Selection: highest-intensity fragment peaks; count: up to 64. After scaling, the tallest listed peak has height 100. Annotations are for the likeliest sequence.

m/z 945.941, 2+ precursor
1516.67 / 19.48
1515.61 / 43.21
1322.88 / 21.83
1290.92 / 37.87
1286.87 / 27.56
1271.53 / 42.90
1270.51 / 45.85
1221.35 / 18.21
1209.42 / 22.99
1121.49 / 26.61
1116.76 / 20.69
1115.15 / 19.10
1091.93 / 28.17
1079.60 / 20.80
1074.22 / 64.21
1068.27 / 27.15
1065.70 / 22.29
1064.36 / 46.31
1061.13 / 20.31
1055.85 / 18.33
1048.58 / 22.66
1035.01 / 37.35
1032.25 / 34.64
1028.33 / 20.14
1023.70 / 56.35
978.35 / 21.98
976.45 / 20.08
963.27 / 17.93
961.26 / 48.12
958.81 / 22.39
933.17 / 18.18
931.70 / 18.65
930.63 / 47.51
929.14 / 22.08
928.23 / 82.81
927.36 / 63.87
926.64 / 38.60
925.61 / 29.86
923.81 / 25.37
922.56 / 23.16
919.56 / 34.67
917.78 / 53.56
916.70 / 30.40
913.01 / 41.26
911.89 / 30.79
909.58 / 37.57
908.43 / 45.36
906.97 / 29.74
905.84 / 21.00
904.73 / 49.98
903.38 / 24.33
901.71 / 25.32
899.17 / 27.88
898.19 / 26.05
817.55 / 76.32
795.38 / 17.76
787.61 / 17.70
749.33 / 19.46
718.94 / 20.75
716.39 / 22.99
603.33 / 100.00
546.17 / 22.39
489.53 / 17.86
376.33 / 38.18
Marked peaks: 376.33 [y1], 603.33 [y3], 716.39 [y4], 817.55 [y5], 930.63 [y6], 795.38 [y11²⁺], 546.17 [b4], 961.26 [b7], 1074.22 [b8], 1515.61 [b12], 1270.51 [b10-H2O], 931.70 [y6 iso1], 1271.53 [b10-H2O iso1], 1516.67 [b12 iso1]
Peptide matches:
- (ac)-MQDEDGY(ph)ITLNIK(tmt)	confident
Modified residues: acetylation on the N-terminus, phosphorylation on Y7 and a TMT 6/10/11-plex tag on K13 | Elemental formula: C76[13C]4H129N17[15N]O30PS | Intensity explained: 29% | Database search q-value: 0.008 | Protein match: C-type lectin domain family 1 member B (CLEC1B, Q9P126) | Protein positions: 1-13 | Observed mass: 1889.867 Da | Order not fixed by the main ion series: M1-Q2, D3-E4, D5-Y7, N11-I12

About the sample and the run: Biological source: Homo sapiens. The study maps phosphorylation signaling events during GPVI/ITAM-mediated stimulation of human platelets using a TMT-based phosphoproteomics workflow with causal inference analysis. Washed platelets from healthy donors were stimulated with the GPVI agonist CRP-XL under two conditions (with or without secondary-mediator inhibitors, both with Integrilin), and the multiplexed samples were enriched for phosphotyrosine peptides and then for phosphopeptides with TiO2. Recorded for this sample: material: washed platelets; clinical group: healthy; extract: phosphotyrosine immunoaffinity enriched peptides. Proteins were proteolysed with trypsin. Spectra were acquired by CID fragmentation. Fragment masses are of low resolution, good to about 0.5 m/z.